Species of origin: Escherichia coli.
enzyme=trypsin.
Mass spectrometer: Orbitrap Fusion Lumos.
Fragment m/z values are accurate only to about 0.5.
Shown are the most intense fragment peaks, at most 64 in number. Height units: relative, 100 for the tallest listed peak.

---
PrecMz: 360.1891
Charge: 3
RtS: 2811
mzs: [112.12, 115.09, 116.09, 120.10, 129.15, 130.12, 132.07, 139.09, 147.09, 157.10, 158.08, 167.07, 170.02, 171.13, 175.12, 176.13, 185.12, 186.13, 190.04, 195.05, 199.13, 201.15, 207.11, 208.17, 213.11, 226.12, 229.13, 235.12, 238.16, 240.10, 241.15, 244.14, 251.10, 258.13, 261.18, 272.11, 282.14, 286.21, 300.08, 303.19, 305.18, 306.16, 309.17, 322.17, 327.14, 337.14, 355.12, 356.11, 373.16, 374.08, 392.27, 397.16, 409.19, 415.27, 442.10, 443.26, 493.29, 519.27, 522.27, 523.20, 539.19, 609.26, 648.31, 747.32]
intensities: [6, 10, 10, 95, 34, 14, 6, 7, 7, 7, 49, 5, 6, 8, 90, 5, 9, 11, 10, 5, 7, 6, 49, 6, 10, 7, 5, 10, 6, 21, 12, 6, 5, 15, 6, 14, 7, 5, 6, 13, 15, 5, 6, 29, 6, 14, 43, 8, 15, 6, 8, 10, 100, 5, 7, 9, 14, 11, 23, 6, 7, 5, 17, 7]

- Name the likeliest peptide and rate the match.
  EKDPSLSFR, probability 0.99

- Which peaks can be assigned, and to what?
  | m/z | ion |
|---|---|
| 175.12 | y(1) |
| 322.17 | y(2) |
| 409.19 | y(3) |
| 522.27 | y(4) |
| 609.26 | y(5) |
| 258.13 | b(2) |
| 373.16 | b(3) |
| 157.10 | y(1)-H2O |
| 158.08 | y(1)-NH3 |
| 240.10 | b(2)-H2O |
| 355.12 | b(3)-H2O |
| 539.19 | b(5)-H2O |
| 305.18 | y(5)^2 or y(2)-NH3 |
| 120.10 | imm. F |
| 374.08 | b(3) iso1 |
| 523.20 | y(4) iso1 |